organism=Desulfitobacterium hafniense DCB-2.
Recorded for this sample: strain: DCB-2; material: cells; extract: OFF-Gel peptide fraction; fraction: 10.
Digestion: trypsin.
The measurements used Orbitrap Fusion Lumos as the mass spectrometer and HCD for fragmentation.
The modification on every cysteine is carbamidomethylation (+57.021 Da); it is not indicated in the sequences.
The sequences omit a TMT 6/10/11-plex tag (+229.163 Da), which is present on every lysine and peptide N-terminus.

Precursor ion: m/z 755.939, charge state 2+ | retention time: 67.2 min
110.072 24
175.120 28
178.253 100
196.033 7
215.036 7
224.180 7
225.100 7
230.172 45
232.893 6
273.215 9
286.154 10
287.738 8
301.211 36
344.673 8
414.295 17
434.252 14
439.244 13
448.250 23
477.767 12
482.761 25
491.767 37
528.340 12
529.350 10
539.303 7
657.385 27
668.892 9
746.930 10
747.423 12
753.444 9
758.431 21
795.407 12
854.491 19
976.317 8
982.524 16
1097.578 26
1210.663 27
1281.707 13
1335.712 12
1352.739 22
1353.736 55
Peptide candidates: {"ALNETHSILQR": "high"}
Monoisotopic mass: 1509.8466 Da; Bonds covered: 8 of 10; Source protein: Flagellin (Dhaf_4189, B8FTV4); Species: Desulfitobacterium hafniense; Precursor neutral mass: 1509.863 Da; Order not shown by the fragments: I8-Q10
Interpreted peaks:
y1 175.120
y4 529.350
y6 753.444
y7 854.491
y9 1097.578
y10 1210.663
b1 301.211
b2 414.295
b3 528.340
b4 657.385
b5 758.431
b6^2 448.250
b7 982.524
b7^2 491.767
y2-NH3 286.154
b6-H2O^2 439.244
b7-H2O^2 482.761
b8-H2O^2 539.303
a1 273.215
precursor-H2O^2 746.930
precursor-NH3^2 747.423
internal HS 225.100
Imm-H 110.072
cleaved tag 230.172